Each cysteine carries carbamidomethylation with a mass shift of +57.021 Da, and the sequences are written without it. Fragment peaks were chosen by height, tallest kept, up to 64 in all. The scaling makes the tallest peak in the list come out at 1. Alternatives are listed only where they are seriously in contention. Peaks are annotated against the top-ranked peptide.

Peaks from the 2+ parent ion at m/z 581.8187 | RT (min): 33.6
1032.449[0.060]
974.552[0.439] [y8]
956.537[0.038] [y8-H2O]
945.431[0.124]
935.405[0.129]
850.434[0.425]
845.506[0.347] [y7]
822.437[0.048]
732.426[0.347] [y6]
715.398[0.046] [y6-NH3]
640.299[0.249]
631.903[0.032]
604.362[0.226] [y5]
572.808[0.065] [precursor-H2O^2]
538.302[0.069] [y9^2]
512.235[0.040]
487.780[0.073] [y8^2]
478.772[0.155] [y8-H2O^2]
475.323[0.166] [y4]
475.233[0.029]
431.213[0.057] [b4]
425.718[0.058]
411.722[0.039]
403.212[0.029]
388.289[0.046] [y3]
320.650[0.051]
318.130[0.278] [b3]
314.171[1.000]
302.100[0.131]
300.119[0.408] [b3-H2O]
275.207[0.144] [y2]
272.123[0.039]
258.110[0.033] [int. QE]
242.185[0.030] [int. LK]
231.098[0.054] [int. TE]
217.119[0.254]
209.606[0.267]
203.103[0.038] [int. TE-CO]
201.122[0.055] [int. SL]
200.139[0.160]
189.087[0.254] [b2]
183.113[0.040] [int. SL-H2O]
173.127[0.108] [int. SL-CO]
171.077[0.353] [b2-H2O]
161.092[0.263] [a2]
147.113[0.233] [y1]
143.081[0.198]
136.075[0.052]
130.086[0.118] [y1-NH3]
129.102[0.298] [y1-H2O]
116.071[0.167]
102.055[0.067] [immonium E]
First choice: STELQESLKK - 0.99
Modified residues: none; Elemental formula: C49H87N13O19; Theoretical neutral mass: 1161.6241 Da; Mass error: -1.1 ppm; Explained intensity: 58%; Protein: Multidrug ABC transporter ATP-binding protein (BSQ49_02970, A0A3Q8C8W1); Position in protein: 614-623; Organism: Liquorilactobacillus hordei; Observed mass: 1161.623 Da; Residues whose order the peaks leave open: none

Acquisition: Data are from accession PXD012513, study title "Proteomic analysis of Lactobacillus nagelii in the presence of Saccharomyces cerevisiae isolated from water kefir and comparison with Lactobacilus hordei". Experimental condition: organism: Liquorilactobacillus hordei; strain: TMW 1.1822; material: whole culture cells; treatment: none (single culture); time: 10 hour; medium: water kefir medium. The proteins had been digested by trypsin. Fragmentation by HCD; spectra measured on Q Exactive HF.